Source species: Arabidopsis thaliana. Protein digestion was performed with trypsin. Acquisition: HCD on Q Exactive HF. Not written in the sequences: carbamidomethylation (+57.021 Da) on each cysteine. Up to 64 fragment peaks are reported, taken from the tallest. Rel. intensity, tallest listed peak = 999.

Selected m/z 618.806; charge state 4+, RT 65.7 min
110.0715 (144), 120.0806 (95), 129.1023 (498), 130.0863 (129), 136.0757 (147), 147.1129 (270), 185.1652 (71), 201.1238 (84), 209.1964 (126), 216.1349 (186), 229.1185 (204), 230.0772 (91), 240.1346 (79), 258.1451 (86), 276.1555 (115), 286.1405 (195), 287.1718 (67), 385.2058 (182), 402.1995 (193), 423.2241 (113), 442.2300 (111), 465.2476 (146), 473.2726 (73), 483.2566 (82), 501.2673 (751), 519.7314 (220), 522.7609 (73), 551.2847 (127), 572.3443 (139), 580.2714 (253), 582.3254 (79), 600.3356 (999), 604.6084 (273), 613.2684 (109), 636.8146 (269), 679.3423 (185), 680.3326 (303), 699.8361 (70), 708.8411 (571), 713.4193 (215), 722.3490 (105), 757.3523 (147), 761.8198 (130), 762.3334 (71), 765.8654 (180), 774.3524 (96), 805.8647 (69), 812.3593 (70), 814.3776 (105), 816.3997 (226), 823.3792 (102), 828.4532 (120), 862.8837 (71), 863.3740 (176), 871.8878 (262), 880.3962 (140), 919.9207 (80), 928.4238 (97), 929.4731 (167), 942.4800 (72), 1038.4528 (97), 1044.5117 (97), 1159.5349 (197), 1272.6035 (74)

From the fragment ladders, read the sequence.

In neutral form, the 4+ precursor at m/z 618.806 has a mass of 2471.195 Da.

Stepping through the y ions from the C-terminus, beginning from water plus a proton (19.018):
y1 147.1129: +128.0951 = K
y2 276.1555: +129.0426 = E
y3 423.2241: +147.0686 = F
y4 551.2847: +128.0606 = Q
y5 679.3423: +128.0576 = Q
y6 816.3997: +137.0574 = H
y7 929.4731: +113.0734 = L/I
y8 1044.5117: +115.0386 = D
y9 1159.5349: +115.0232 = D
Interval from the last y ion to the full peptide (MH+): 1312.67 = a gap that this step does not resolve

b ladder (N-terminus first), start = proton (1.007):
b2 216.1349: +215.1276 = a gap that may be K + S (this step gives no order)
b3 287.1718: +71.0369 = A
b4 402.1995: +115.0277 = D
b5 501.2673: +99.0678 = V
b6 600.3356: +99.0683 = V
b7 713.4193: +113.0837 = L/I
b8 828.4532: +115.0339 = D
b9 942.4800: +114.0268 = N

The complement of y 1159.5349 lies 371.19 from b 942.4800: a gap that this step does not resolve

The steps fix [215.1276]ADVVLDN[371.19]DDLHQQFEK, where a mass stands for residues that they leave open. Any L could be I.

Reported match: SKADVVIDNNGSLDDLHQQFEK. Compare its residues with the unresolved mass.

Gap 215.1276 -> SK (215.127)
Gap 371.19 -> NGSL (371.180)
Its calculated mass is 2471.193 Da, and the precursor gives 2471.195.

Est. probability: 99%
Matched peaks:
- 110.07: immonium H
- 120.08: immonium F
- 129.10: y1-H2O
- 130.09: y1-NH3
- 147.11: y1
- 201.12: internal-SL
- 216.13: b2
- 229.12: internal-ID
- 230.08: internal-DN
- 258.15: y2-H2O
- 276.16: y2
- 286.14: internal-ADV
- 287.17: b3
- 385.21: internal-ADVV
- 402.20: b4
- 423.22: y3
- 442.23: internal-VIDN
- 465.25: y7^2+
- 473.27: a5
- 483.26: b5-H2O
- 501.27: b5
- 522.76: y8^2+
- 551.28: y4
- 572.34: a6
- 580.27: y9^2+
- 582.33: b6-H2O
- 600.34: b6
- 636.81: y10^2+
- 679.34: y5
- 680.33: y11^2+
- 699.84: y12-H2O^2+
- 708.84: y12^2+
- 713.42: b7
- 757.35: y13-NH3^2+
- 765.87: y13^2+
- 814.38: y14-NH3^2+
- 816.40: y6
- 828.45: b8
- 871.89: y15-NH3^2+
- 880.40: y15^2+
- 928.42: y16-NH3^2+
- 929.47: y7
- 942.48: b9
- 1044.51: y8
- 1159.53: y9